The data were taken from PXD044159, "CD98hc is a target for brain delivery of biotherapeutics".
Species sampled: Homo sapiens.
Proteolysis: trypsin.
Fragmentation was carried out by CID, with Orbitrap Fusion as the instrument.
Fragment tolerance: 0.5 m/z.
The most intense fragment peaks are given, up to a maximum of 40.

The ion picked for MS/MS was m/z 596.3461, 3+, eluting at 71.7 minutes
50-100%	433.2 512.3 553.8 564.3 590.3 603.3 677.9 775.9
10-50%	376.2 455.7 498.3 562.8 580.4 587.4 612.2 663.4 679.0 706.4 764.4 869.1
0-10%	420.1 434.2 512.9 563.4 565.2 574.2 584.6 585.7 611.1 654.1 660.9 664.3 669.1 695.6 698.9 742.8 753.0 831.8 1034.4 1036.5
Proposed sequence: (+229.16)-SVTHANALTVMGK(+229.16)
Match confidence: 0.99
Next best: none close
Modified residues: a TMT 6/10/11-plex tag on the N-terminus and a TMT 6/10/11-plex tag on K13
Matched intensity: 76%
Bonds covered: 7 of 12
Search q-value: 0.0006
From protein: Band 3 anion transport protein (SLC4A1, P02730)
Organism: Homo sapiens
Order not shown by the fragments: S1-N6
Fragment assignments: 376.2 y1 | 420.1 b6++ | 433.2 y2 | 434.2 y2 isotope | 455.7 b7++ | 512.3 b8++ | 553.8 b9-H2O++ | 562.8 b9++ | 564.3 y3 | 565.2 y3 isotope | 590.3 precursor-H2O+++ | 603.3 b10-H2O++ | 612.2 b10++ | 663.4 y4 | 664.3 y4 isotope | 677.9 b11++ | 706.4 b12++ | 764.4 y5